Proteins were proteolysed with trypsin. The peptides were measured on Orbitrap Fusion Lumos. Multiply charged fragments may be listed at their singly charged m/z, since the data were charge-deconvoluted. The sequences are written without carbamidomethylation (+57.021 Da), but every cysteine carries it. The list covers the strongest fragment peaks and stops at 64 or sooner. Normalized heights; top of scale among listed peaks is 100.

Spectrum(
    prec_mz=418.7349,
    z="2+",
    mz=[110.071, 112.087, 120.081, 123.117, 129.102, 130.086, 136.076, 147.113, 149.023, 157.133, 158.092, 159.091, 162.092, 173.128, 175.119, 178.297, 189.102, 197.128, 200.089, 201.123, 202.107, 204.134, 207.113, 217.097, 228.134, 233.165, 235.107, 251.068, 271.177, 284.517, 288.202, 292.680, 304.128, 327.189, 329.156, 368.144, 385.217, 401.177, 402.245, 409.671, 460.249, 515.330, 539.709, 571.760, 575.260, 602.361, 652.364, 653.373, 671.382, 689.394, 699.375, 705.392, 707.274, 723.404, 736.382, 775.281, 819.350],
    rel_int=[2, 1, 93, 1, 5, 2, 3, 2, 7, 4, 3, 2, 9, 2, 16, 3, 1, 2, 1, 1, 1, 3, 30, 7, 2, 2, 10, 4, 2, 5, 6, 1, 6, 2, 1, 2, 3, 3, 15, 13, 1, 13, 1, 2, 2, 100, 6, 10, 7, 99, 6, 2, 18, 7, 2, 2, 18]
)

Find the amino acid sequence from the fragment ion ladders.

Neutral mass 835.455 Da (precursor m/z 418.7349, 2+).

y ladder, starting at 19.018 for water plus a proton, read from the C-terminus:
y1 175.119: +156.101 = R
y2 288.202: +113.083 = L/I
y3 402.245: +114.043 = N
y4 515.330: +113.085 = L/I
y5 602.361: +87.031 = S
y6 689.394: +87.033 = S
Intact peptide (MH+) less the final y ion: 147.07 = F

The spectrum is assigned to FSSLNLR, calculated mass 835.455 Da. The steps do not tell L from I, so the letters chosen there are not shown by the ladders.

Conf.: confident
Peak labels: 175.12 = y(1) | 288.20 = y(2) | 402.25 = y(3) | 515.33 = y(4) | 602.36 = y(5) | 689.39 = y(6) | 235.11 = b(2) | 158.09 = y(1)-NH3 | 271.18 = y(2)-NH3 | 385.22 = y(3)-NH3 | 292.68 = y(5)-H2O++ | 671.38 = y(6)-H2O | 217.10 = b(2)-H2O | 304.13 = b(3)-H2O | 207.11 = a(2) | 173.13 = internal SL-CO | 201.12 = internal SL | 228.13 = internal LN | 112.09 = R-NH3 immonium | 120.08 = F immonium